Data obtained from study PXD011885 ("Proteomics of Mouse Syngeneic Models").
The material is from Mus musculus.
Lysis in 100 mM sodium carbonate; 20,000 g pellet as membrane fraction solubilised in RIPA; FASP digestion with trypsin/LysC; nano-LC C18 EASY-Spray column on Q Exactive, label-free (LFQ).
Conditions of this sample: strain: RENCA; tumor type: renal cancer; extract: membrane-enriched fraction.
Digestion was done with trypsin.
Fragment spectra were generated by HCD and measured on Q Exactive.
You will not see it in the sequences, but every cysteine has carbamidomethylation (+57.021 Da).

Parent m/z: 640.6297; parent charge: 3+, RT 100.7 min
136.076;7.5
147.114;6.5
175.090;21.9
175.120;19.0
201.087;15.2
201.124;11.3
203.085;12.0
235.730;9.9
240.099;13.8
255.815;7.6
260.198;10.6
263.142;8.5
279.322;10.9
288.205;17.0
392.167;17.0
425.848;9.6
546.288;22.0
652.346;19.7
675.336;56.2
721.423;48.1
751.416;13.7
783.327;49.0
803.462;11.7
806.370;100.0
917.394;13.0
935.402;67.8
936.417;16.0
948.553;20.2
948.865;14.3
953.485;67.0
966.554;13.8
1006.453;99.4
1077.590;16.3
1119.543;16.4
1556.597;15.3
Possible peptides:
1) QQEANETLAEMEEELR (99%)
Calculated mass: 1918.8578 Da | Intensity explained: 56% | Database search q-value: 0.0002 | From protein: Vesicle transport through interaction with t-SNAREs homolog 1B (Vti1b, O88384) | Residues: 52-67 | Species: Mus musculus
Labelled peaks:
136.076;7.5 <unknown>
147.114;6.5 <unknown>
175.090;21.9 <unknown>
175.120;19.0 <y1+>
201.087;15.2 <internal EA>
201.124;11.3 <unknown>
203.085;12.0 <unknown>
235.730;9.9 <unknown>
240.099;13.8 <b2-NH3+>
255.815;7.6 <unknown>
260.198;10.6 <unknown>
263.142;8.5 <unknown>
279.322;10.9 <unknown>
288.205;17.0 <y2+>
392.167;17.0 <unknown>
425.848;9.6 <unknown>
546.288;22.0 <y4+>
652.346;19.7 <unknown>
675.336;56.2 <y5+>
721.423;48.1 <unknown>
751.416;13.7 <unknown>
783.327;49.0 <b7-H2O+>
803.462;11.7 <unknown>
806.370;100.0 <y6+>
917.394;13.0 <y7-H2O+>
935.402;67.8 <y7+>
936.417;16.0 <unknown>
948.553;20.2 <unknown>
948.865;14.3 <unknown>
953.485;67.0 <unknown>
966.554;13.8 <unknown>
1006.453;99.4 <y8+>
1077.590;16.3 <unknown>
1119.543;16.4 <y9+>
1556.597;15.3 <unknown>